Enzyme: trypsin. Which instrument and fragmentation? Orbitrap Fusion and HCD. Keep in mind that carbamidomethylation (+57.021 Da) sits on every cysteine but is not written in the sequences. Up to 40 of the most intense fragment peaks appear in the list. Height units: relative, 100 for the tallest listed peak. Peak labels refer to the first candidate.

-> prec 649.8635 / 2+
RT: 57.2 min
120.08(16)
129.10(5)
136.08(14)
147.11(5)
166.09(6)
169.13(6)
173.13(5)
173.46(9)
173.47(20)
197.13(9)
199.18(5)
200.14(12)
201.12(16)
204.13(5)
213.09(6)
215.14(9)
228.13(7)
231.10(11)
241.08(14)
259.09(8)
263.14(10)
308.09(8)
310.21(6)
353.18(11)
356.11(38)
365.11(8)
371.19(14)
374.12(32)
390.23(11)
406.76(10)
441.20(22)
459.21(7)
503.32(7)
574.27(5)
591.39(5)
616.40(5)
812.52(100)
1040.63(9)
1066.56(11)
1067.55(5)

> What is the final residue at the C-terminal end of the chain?
K, lysine.

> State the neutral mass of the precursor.
(m/z − 1.00728) × 2 = 1297.712 Da.

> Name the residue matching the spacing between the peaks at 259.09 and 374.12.
The spacing of 115.03 matches aspartate (D), whose residue mass is 115.03.

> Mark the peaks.
  147.11 y1 +K
  204.13 y2 +G
  390.23 y4 +SV
  503.32 y5 +L
  616.40 y6 +L
  812.52 y8 +PV
  406.76 y8^2
  1040.63 y10 +DI
  259.09 b2 +EE
  374.12 b3 +D
  129.10 y1-18
  241.08 b2-18
  356.11 b3-18
  231.10 a2
  169.13 PV-28 internal
  173.13 LS-28 internal
  197.13 PV internal
  201.12 LS internal
  310.21 IPV internal

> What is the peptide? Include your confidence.
EEDIPVLLSVGK 99%

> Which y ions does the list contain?
y1, y2, y4, y5, y6, y8 and y10.

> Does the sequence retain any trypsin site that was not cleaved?
None present.

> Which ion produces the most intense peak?
m/z 812.52 is labelled y8, which refers to the last 8 residues (PVLLSVGK), charge 1+.